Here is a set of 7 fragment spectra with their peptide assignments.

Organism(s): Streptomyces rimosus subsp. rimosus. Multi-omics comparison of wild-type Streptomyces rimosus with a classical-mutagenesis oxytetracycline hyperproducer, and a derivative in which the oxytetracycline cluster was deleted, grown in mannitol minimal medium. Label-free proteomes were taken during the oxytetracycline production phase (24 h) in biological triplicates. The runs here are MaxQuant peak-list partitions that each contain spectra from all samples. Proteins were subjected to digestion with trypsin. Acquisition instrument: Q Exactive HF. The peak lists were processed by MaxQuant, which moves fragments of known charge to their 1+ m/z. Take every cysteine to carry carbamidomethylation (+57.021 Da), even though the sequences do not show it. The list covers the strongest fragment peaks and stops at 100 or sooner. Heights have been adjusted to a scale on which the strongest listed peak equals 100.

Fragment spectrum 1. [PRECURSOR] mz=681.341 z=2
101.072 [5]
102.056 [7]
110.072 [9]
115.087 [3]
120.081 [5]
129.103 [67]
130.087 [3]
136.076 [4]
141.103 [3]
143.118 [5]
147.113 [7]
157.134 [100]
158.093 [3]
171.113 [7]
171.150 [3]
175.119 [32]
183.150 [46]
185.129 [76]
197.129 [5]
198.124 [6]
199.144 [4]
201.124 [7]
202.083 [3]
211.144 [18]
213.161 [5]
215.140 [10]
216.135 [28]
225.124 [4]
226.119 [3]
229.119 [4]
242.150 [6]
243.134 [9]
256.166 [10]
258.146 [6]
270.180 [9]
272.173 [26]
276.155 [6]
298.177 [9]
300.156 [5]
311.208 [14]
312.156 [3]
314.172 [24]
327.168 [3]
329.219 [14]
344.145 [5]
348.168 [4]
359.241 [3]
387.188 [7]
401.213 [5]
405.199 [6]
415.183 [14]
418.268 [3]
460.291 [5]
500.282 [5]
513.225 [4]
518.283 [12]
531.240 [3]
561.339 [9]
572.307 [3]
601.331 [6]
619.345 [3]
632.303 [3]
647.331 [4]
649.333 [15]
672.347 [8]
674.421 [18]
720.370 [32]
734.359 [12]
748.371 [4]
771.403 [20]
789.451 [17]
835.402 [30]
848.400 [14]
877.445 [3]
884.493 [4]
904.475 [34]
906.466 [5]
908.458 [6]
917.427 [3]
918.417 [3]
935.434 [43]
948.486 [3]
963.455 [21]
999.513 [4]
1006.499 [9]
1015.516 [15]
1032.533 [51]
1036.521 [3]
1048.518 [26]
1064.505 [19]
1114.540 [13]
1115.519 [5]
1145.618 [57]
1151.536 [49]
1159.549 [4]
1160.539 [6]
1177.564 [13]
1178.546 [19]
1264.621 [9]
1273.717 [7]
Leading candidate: ALELSNSELEEK, probability 99%
Calculated mass: 1360.6722 Da
Marked peaks: 147.113 is y1 | 276.155 is y2 | 405.199 is y3 | 518.283 is y4 | 647.331 is y5 | 734.359 is y6 | 848.400 is y7 | 935.434 is y8 | 1048.518 is y9 | 1177.564 is y10 | 185.129 is b2 | 314.172 is b3 | 129.103 is y1-H2O | 130.087 is y1-NH3 | 258.146 is y2-H2O | 387.188 is y3-H2O | 917.427 is y8-H2O | 1159.549 is y10-H2O | 1160.539 is y10-NH3 | 157.134 is a2 | 102.056 is imm. E

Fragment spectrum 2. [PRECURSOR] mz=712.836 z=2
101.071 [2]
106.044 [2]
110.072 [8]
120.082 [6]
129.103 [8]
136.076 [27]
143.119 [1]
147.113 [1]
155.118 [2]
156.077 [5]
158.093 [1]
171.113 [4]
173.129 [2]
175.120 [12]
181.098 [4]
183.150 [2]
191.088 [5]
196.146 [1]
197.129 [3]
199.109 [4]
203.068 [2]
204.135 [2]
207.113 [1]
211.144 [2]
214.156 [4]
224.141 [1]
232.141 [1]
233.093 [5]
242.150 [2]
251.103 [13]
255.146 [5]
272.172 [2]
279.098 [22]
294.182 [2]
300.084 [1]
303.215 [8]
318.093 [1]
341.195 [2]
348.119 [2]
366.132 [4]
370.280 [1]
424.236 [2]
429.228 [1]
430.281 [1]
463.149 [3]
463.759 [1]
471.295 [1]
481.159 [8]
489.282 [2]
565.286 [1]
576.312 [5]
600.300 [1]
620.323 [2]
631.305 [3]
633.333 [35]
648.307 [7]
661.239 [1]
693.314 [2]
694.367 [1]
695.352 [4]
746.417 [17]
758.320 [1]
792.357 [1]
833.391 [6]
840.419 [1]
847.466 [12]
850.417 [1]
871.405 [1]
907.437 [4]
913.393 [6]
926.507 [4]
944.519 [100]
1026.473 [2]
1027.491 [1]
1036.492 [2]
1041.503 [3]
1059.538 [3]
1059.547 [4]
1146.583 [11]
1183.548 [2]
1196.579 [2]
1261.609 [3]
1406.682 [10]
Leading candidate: YDSDPTLGSGEKR, probability 99%
Calculated mass: 1423.6579 Da
Marked peaks: 175.120 is y1 | 303.215 is y2 | 489.282 is y4 | 576.312 is y5 | 633.333 is y6 | 746.417 is y7 | 847.466 is y8 | 424.236 is y8 2+ | 944.519 is y9 | 1059.547 is y10 | 1146.583 is y11 | 1261.609 is y12 | 631.305 is y12 2+ | 279.098 is b2 | 366.132 is b3 | 481.159 is b4 | 158.093 is y1-NH3 | 926.507 is y9-H2O | 463.759 is y9-H2O 2+ | 348.119 is b3-H2O | 463.149 is b4-H2O | 251.103 is a2 | 143.119 is int. LG-CO | 171.113 is int. LG | 181.098 is int. PT-H2O | 199.109 is int. PT | 203.068 is int. DS | 300.084 is int. DSD-H2O | 318.093 is int. DSD | 136.076 is imm. Y

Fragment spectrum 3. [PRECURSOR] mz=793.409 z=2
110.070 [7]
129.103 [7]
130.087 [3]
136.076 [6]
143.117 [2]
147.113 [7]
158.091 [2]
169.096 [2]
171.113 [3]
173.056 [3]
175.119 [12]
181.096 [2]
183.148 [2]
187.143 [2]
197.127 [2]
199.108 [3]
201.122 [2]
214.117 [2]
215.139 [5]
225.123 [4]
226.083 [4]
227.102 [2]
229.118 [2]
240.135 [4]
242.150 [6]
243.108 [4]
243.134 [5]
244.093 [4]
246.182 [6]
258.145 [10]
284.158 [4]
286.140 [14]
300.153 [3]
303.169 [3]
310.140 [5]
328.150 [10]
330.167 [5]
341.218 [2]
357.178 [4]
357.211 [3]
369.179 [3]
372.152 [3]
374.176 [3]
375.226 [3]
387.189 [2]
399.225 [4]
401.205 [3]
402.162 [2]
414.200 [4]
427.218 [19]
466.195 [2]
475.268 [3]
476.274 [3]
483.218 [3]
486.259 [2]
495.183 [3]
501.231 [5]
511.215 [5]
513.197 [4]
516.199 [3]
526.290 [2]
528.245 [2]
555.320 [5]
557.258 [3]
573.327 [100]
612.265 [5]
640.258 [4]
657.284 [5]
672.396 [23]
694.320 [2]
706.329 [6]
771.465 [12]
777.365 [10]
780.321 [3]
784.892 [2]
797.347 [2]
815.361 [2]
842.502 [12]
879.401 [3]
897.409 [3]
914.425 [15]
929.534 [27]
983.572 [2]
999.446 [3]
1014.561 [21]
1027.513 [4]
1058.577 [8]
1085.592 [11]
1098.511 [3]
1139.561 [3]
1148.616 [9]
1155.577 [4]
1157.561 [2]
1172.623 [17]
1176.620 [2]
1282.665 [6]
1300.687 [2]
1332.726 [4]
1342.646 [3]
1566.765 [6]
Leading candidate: DGLQNESAVVPTEVK, probability 99%
Calculated mass: 1584.7995 Da
Marked peaks: 147.113 is y1 | 246.182 is y2 | 375.226 is y3 | 476.274 is y4 | 573.327 is y5 | 672.396 is y6 | 771.465 is y7 | 842.502 is y8 | 929.534 is y9 | 1058.577 is y10 | 1172.623 is y11 | 1300.687 is y12 | 173.056 is b2 | 286.140 is b3 | 414.200 is b4 | 528.245 is b5 | 657.284 is b6 | 815.361 is b8 | 914.425 is b9 | 129.103 is y1-H2O | 130.087 is y1-NH3 | 357.211 is y3-H2O | 555.320 is y5-H2O | 1282.665 is y12-H2O | 511.215 is b5-NH3 | 640.258 is b6-NH3 | 797.347 is b8-H2O | 258.145 is a3 | 784.892 is p-NH3 2+ | 143.117 is int. GL-CO | 171.113 is int. GL | 181.096 is int. PT-H2O | 197.127 is int. VP | 199.108 is int. PT | 201.122 is int. EV-CO | 226.083 is int. NE-H2O | 229.118 is int. EV | 242.150 is int. LQ | 243.108 is int. QN | 244.093 is int. NE | 310.140 is int. PTE-H2O | 328.150 is int. PTE | 330.167 is int. TEV | 372.152 is int. QNE | 387.189 is int. ESAV | 402.162 is int. NESA | 427.218 is int. VPTE

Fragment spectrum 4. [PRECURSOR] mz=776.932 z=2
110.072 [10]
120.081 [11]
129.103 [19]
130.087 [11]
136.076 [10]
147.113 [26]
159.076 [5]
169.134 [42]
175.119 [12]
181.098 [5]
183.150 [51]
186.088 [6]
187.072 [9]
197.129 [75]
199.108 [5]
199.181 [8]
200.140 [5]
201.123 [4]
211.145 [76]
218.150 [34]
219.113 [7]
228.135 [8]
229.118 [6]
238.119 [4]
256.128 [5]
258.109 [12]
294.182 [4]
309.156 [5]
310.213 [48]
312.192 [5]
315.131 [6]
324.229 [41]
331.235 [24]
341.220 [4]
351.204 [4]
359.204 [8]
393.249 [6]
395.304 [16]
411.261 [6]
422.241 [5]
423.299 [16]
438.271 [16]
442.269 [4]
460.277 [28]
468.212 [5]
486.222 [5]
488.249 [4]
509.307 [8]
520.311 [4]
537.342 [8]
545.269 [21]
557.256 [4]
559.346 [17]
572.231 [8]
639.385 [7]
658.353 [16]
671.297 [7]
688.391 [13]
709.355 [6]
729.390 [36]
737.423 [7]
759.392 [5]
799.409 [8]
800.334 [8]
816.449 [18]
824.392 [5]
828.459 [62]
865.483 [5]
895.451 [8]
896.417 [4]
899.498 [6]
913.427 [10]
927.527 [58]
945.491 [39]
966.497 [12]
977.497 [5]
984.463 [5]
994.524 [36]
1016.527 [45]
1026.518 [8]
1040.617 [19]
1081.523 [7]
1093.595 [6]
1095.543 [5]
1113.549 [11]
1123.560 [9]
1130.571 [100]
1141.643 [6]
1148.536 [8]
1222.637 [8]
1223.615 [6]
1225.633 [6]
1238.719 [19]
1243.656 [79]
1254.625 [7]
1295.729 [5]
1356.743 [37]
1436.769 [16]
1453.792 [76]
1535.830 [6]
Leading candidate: VPLLNAEQEVELAK, probability 99%
Calculated mass: 1551.8508 Da
Marked peaks: 147.113 is y1 | 218.150 is y2 | 331.235 is y3 | 460.277 is y4 | 559.346 is y5 | 688.391 is y6 | 816.449 is y7 | 945.491 is y8 | 1016.527 is y9 | 1130.571 is y10 | 1243.656 is y11 | 1356.743 is y12 | 1453.792 is y13 | 197.129 is b2 | 310.213 is b3 | 423.299 is b4 | 537.342 is b5 | 737.423 is b7 | 865.483 is b8 | 994.524 is b9 | 1093.595 is b10 | 1222.637 is b11 | 129.103 is y1-H2O | 130.087 is y1-NH3 | 200.140 is y2-H2O | 201.123 is y2-NH3 | 442.269 is y4-H2O | 1113.549 is y10-NH3 | 1436.769 is y13-NH3 | 520.311 is b5-NH3 | 977.497 is b9-NH3 | 169.134 is a2 | 395.304 is a4 | 183.150 is int. PL-CO | 186.088 is int. NA | 211.145 is int. PL | 228.135 is int. LN | 229.118 is int. EV | 258.109 is int. EQ | 315.131 is int. NAE | 324.229 is int. PLL | 341.220 is int. LLN | 438.271 is int. PLLN | 486.222 is int. EQEV | 509.307 is int. PLLNA

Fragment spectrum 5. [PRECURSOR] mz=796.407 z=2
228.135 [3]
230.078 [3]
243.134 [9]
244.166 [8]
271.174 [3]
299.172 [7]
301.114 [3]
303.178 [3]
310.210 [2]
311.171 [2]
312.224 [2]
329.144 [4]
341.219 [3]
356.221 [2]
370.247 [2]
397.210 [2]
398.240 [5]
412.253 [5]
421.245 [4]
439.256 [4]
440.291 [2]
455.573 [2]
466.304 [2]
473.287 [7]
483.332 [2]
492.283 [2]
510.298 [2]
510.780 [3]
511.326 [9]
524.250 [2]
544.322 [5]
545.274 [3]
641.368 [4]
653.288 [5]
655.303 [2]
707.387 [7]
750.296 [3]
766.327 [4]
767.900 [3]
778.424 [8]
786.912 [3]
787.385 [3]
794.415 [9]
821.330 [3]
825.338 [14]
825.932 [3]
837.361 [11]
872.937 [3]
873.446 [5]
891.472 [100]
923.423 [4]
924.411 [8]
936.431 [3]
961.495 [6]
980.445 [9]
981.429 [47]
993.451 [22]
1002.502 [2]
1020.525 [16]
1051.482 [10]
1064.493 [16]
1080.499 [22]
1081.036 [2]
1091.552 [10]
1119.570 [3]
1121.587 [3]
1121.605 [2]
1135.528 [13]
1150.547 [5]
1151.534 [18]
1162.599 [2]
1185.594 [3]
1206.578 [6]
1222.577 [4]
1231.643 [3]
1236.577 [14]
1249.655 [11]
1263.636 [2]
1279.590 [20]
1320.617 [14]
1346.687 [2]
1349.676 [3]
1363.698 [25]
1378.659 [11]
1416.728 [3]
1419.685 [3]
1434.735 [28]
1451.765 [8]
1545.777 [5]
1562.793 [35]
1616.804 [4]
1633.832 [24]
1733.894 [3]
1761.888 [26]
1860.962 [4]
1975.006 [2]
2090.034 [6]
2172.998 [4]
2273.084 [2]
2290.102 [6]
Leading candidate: LVVGAAVGVGDEAYDR with an M+1 precursor, probability 90%
Calculated mass: 1589.8049 Da
Marked peaks: 524.250 is y4 | 653.288 is y5 | 825.338 is y7 | 924.411 is y8 | 981.429 is y9 | 1080.499 is y10 | 1151.534 is y11 | 1222.577 is y12 | 1279.590 is y13 | 1378.659 is y14 | 312.224 is b3 | 440.291 is b5 | 511.326 is b6 | 1416.728 is b15 | 750.296 is y6-H2O | 483.332 is a6 | 786.912 is p-H2O 2+ | 787.385 is p-NH3 2+ | 228.135 is int. VGA | 299.172 is int. VGAA | 329.144 is int. GVGD

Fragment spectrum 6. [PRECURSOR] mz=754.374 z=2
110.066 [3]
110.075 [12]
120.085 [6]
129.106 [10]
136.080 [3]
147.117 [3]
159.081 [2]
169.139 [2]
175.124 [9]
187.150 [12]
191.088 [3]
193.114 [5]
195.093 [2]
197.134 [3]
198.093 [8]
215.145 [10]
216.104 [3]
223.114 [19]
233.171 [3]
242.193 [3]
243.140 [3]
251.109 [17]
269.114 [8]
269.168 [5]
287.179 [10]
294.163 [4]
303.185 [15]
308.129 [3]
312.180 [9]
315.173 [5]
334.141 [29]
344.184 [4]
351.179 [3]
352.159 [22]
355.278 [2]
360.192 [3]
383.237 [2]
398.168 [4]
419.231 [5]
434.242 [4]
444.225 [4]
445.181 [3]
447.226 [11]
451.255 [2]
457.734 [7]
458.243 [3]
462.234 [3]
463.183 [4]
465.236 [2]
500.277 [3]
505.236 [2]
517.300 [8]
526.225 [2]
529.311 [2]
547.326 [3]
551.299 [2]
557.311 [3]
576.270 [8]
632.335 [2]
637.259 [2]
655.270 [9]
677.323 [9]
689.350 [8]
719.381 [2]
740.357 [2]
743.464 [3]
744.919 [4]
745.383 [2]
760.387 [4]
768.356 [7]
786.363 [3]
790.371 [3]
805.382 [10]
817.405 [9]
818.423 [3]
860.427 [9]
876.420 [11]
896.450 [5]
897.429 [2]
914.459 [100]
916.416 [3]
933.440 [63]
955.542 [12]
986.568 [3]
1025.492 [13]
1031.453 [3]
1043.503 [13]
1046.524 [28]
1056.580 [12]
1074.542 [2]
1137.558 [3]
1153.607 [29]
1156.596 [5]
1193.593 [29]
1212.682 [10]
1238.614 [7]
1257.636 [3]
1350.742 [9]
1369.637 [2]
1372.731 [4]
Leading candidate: GTGVFLGAQTASDGAR, probability 90%
Calculated mass: 1506.7427 Da
Marked peaks: 505.236 is y5 | 576.270 is y6 | 677.323 is y7 | 805.382 is y8 | 876.420 is y9 | 933.440 is y10 | 1046.524 is y11 | 1193.593 is y12 | 462.234 is b5 | 632.335 is b7 | 916.416 is y10-NH3 | 444.225 is b5-H2O | 557.311 is b6-H2O | 434.242 is a5 | 745.383 is p-H2O 2+
Likely co-fragmented peptide: SYTIEPGAGDQELK (2+, m/z 754.37): 465.236 is b4 | 517.300 is y4 | 689.350 is y6 | 760.387 is y7 | 817.405 is y8 | 914.459 is y9 | 1043.503 is y10 | 1257.636 is y12

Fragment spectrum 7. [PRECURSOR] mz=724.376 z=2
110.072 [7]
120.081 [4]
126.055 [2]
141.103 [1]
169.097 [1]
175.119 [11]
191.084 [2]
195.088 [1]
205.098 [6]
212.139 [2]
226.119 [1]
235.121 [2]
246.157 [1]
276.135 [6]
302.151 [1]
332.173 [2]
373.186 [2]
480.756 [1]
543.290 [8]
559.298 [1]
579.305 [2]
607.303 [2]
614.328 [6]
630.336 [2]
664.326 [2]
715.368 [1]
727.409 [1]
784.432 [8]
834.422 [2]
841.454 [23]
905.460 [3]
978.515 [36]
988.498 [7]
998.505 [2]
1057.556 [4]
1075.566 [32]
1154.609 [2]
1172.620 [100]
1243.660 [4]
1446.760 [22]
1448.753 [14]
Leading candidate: FGAPPHGGIAPGVDR, probability 99%
Calculated mass: 1446.7368 Da
Marked peaks: 175.119 is y1 | 543.290 is y5 | 614.328 is y6 | 727.409 is y7 | 784.432 is y8 | 841.454 is y9 | 978.515 is y10 | 1075.566 is y11 | 1172.620 is y12 | 1243.660 is y13 | 205.098 is b2 | 276.135 is b3 | 373.186 is b4 | 607.303 is b6 | 664.326 is b7 | 834.422 is b9 | 905.460 is b10 | 480.756 is y10-H2O 2+ | 1057.556 is y11-H2O | 1154.609 is y12-H2O | 579.305 is a6 | 715.368 is p-H2O 2+ | 141.103 is int. AP-CO | 169.097 is int. AP | 195.088 is int. HG | 226.119 is int. GAP | 235.121 is int. PH | 332.173 is int. PPH | 559.298 is int. PPHGGI | 110.072 is imm. H | 120.081 is imm. F